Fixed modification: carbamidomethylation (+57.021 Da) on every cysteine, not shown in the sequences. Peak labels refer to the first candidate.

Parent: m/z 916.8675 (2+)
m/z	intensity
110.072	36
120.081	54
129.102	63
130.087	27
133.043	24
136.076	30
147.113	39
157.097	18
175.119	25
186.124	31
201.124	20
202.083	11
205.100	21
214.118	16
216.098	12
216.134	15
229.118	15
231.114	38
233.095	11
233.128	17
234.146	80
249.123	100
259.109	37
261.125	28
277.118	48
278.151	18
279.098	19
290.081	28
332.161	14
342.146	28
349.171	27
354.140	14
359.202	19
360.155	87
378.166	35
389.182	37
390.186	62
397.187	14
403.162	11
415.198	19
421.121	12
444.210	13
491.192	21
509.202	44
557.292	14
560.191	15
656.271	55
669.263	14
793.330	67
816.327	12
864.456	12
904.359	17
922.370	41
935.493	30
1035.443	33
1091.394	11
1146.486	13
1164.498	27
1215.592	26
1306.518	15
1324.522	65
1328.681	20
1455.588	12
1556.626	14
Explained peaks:
249.123 a2
360.155 b3-H2O
234.146 y2
793.330 y6
1324.522 b10
129.102 y1-H2O
656.271 y5
120.081 imm F
277.118 b2
509.202 b4
922.370 y7
147.113 y1
259.109 b2-H2O
110.072 imm H
378.166 b3
290.081 internal CE
1164.498 y9
130.087 y1-NH3
349.171 y3
133.043 imm C(cam)
205.100 internal TM-CO
491.192 b4-H2O
904.359 y7-H2O
216.134 y2-H2O
560.191 internal HFCD
1306.518 b10-H2O
1556.626 y12
1146.486 y9-H2O
421.121 internal MCE
233.095 internal TM
403.162 internal CEI
Best candidate: EFTMCEIEHFCDSK
Assignment confidence: almost certain
PTMs: only the fixed ones; Formula: C77H113N19O27S3; Calculated mass: 1831.7215 Da; Explained intensity: 62%; Bond coverage: 11 of 13; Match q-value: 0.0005; Observed mass: 1831.720 Da; Order not shown by the fragments: E1-F2, E6-I7

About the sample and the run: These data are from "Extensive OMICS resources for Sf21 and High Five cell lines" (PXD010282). Species in the dataset: Spodoptera frugiperda and Trichoplusia ni. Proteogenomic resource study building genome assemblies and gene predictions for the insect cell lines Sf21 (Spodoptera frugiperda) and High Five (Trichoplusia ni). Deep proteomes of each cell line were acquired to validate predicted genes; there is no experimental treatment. Recorded for this sample: strain: Sf21; material: cells; extract: tryptic peptides, high pH reversed-phase prefractionated; method: MaxQuant Andromeda peak list, HCD FTMS. Protease used: trypsin. Where isotope peaks gave a fragment's charge, it was converted to its singly charged m/z.